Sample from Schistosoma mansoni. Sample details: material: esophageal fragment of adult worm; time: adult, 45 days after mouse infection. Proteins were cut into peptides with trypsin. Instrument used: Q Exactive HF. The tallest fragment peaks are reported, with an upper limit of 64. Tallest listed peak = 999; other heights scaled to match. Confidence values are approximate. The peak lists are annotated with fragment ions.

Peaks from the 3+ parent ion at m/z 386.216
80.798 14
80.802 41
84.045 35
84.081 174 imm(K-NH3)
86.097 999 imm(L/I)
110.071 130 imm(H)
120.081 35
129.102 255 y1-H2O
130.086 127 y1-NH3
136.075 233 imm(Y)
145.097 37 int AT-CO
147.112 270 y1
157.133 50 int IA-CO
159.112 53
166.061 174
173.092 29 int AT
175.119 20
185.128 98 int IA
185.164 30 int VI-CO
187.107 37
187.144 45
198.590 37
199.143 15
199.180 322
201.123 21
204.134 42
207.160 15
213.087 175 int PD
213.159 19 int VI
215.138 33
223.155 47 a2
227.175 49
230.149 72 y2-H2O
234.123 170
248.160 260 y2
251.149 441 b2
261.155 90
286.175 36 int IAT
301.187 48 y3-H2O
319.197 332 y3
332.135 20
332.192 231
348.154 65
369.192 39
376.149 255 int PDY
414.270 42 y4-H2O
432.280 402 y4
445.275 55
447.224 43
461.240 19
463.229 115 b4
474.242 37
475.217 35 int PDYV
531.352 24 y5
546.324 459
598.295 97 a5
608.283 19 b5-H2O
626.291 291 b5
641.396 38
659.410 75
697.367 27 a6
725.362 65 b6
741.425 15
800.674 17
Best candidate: IHPDYVIATK (99%)
PTMs: none; Elemental formula: C54H85N13O15; Monoisotopic mass: 1155.6288 Da; Matched intensity: 69%; Bond coverage: 7 of 9; Protein match: Large ribosomal subunit protein eL6 (A0A5K4FBP0); Protein positions: 1318-1327; Stretches of unproven order: I1-H2, P3-D4
Probable second peptide in the scan: LITIAGGK/2 at m/z 386.75, with y2 204.13, b2 227.18, y3 261.16, y4 332.19, y5 445.28, y6 546.32, y7 659.41